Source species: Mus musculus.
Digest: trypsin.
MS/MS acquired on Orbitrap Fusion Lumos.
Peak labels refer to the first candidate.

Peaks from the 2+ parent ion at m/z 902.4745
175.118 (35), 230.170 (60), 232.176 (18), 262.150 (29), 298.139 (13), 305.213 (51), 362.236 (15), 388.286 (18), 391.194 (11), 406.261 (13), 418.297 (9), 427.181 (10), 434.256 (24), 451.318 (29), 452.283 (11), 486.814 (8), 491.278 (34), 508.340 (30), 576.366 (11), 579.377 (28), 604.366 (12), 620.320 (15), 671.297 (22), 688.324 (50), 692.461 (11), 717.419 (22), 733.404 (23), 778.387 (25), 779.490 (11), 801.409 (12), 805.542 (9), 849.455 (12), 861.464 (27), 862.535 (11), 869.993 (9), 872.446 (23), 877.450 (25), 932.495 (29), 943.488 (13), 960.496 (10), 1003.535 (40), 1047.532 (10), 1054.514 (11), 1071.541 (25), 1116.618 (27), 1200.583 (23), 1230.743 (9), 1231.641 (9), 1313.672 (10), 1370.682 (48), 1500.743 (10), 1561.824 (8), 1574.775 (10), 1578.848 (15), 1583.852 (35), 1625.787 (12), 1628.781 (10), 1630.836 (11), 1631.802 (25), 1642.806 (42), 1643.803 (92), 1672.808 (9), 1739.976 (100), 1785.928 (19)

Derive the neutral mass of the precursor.
Neutral mass: 1802.934 Da; formula: (m/z − 1.00728) × 2.

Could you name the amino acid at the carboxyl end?
Residue: arginine (R).

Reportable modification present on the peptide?
Yes, report a TMTpro tag on the N-terminus.

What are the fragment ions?
175.118 y1 +R, 262.150 y2 +S, 391.194 y3 +E, 688.324 y6 +PAE, 801.409 y7 +L, 872.446 y8 +A, 943.488 y9 +A, 1071.541 y10 +Q, 1200.583 y11 +E, 1313.672 y12 +L, 1370.682 y13 +G, 434.256 b1 +(+304.21)-E, 491.278 b2 +G, 604.366 b3 +L, 733.404 b4 +E, 861.464 b5 +Q, 932.495 b6 +A, 1003.535 b7 +A, 1116.618 b8 +L, 671.297 y6-NH3, 1054.514 y10-NH3, 406.261 a1, 576.366 a3, 298.139 PAE internal, 427.181 PAEE internal, 305.213 cleaved tag

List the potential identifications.
(+304.21)-EGLEQAALPAEESR
Estimated probability: 0.99

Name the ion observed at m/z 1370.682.
At m/z 1370.682: y13, corresponding to the last 13 residues (GLEQAALPAEESR), charge 1+.

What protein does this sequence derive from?
Thioredoxin-related transmembrane protein 4 (Tmx4, Q8C0L0), residues 21 to 34.